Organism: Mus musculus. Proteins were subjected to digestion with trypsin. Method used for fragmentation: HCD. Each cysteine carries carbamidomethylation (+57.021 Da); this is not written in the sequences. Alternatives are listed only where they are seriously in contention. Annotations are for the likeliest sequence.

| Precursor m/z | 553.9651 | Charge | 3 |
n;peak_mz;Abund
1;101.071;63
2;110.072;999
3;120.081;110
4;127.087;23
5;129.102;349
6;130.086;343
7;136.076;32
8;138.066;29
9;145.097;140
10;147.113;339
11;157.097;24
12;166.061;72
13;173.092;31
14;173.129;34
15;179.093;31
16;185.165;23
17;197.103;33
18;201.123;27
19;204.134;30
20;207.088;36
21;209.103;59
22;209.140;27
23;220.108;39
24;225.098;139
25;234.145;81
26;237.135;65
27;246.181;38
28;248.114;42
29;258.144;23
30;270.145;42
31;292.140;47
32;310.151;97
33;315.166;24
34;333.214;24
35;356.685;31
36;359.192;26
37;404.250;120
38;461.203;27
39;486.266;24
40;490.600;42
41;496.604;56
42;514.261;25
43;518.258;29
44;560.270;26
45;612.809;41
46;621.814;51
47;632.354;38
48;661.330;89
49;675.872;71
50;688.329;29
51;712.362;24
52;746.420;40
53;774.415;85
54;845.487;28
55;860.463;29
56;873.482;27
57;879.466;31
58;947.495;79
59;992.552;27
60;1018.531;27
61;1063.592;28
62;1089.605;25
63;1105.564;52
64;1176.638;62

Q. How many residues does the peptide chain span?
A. 16 residues.

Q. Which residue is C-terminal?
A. Lysine (K).

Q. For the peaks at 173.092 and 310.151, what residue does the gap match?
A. The step is 137.059; histidine (H) has residue mass 137.059 and matches it.

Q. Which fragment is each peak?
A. 147.113 is y_1 +K, 246.181 is y_2 +V, 404.250 is y_4 +TG, 879.466 is y_8, 992.552 is y_9 +L, 1063.592 is y_10 +A, 632.354 is y_12++ +SL, 675.872 is y_13++ +S, 496.604 is y_14+++ +H, 173.092 is b_2 +TA, 310.151 is b_3 +H, 129.102 is y_1-H2O, 130.086 is y_1-NH3, 292.140 is b_3-H2O, 145.097 is a_2, 157.097 is int. GV, 173.129 is int. SL-CO, 197.103 is int. HS-CO, 201.123 is int. SL, 207.088 is int. HS-H2O, 209.103 is int. AH, 225.098 is int. HS, 258.144 is int. TGV, 359.192 is int. SSLA, 110.072 is Imm-H, 120.081 is Imm-F

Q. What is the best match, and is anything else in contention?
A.
* TAHSSLALFRGDTGVK (firm)